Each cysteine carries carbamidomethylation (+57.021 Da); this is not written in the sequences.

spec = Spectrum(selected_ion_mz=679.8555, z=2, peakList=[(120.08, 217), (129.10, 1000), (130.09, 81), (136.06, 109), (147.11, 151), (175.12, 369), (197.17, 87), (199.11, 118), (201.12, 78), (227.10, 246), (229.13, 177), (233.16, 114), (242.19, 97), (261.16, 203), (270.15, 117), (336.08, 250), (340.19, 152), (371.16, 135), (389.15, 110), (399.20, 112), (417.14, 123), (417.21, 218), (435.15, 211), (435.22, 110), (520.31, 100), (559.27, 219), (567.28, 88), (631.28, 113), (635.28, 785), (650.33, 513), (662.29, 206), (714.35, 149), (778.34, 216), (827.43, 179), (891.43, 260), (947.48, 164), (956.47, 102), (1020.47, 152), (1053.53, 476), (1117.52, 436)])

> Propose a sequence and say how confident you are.
1. KLPEIFYM(ox)SSK (firm, 99%)

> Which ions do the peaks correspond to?
147.11 y1, 631.28 y5, 778.34 y6, 891.43 y7, 1020.47 y8, 1117.52 y9, 559.27 y9 2+, 242.19 b2, 129.10 y1-H2O, 130.09 y1-NH3, 567.28 y5-CH4SO, 714.35 y6-CH4SO, 827.43 y7-CH4SO, 956.47 y8-CH4SO, 1053.53 y9-CH4SO, 340.19 LPE internal, 650.33 PEIFY internal, 120.08 immonium F

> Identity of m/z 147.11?
mz=147.11; ion=y1; description=the last residue (K), charge 1+

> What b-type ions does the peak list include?
b2.

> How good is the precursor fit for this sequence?
The theoretical value, m/z 679.8549, yields a relative error of +0.9 ppm.

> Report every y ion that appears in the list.
y1, y5, y6, y7, y8 and y9.